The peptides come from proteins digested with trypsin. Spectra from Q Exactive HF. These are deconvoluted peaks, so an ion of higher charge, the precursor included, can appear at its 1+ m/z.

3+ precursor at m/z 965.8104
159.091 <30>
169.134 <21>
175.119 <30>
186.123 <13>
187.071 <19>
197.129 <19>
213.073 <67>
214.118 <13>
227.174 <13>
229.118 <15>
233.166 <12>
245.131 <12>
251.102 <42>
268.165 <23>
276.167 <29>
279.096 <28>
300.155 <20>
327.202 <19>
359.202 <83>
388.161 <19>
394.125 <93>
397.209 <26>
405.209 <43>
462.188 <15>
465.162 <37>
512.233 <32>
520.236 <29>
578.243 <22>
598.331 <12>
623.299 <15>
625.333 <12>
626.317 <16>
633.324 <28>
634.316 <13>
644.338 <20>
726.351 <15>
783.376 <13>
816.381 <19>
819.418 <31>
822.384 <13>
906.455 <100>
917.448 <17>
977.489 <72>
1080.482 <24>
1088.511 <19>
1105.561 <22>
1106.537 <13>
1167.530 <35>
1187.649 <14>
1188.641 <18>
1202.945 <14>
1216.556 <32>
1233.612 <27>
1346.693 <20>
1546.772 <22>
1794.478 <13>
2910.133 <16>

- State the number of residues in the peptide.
  26 residues in total.

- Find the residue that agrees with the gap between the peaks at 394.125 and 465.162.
  The distance between the peaks is 71.037, which fits the residue mass of alanine (A), 71.037.

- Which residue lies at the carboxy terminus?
  R, arginine.

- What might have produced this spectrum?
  {"DYDALFPVAEDISLLQQASSVLDETR": 0.99}

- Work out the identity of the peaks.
  m/z 169.13: PV-CO internal
m/z 175.12: y1
m/z 187.07: DA internal
m/z 197.13: PV internal
m/z 227.17: LL internal
m/z 229.12: DI internal
m/z 245.13: FP internal
m/z 251.10: a2
m/z 268.17: PVA internal
m/z 276.17: y2
m/z 279.10: b2
m/z 300.16: DAL internal
m/z 394.13: b3
m/z 397.21: PVAE internal
m/z 405.21: y3
m/z 465.16: b4
m/z 512.23: PVAED internal
m/z 520.24: y4
m/z 578.24: b5
m/z 633.32: y5
m/z 819.42: y7
m/z 906.46: y8
m/z 977.49: y9
m/z 1233.61: y11
m/z 1346.69: y12

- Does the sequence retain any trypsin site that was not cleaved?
  No.

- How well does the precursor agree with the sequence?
  The calculated m/z comes out at 965.8135, for an error of -3.2 ppm.

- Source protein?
  Activating signal cointegrator 1 complex subunit 2 (ASCC2, Q9H1I8), residues 366 to 391.